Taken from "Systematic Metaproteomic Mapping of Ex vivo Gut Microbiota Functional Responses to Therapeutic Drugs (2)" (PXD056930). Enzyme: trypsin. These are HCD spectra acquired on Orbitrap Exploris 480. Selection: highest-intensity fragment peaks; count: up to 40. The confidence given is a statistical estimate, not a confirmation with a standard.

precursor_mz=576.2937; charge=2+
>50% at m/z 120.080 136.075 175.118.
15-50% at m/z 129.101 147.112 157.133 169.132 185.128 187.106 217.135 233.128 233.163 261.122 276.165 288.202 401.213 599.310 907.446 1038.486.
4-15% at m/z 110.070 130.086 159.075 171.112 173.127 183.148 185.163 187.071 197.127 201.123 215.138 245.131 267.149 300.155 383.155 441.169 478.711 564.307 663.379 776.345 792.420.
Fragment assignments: 120.080 is immonium F; 175.118 is y1; 907.446 is y7; 217.135 is a2; 288.202 is y2; 1038.486 is y8; 564.307 is y4; 792.420 is y6; 663.379 is y5; 245.131 is b2
Best match: LMDEVFELR (0.99)
PTMs: none
Monoisotopic mass: 1150.5692 Da
Matched intensity: 37%
Bond coverage: 7 of 8
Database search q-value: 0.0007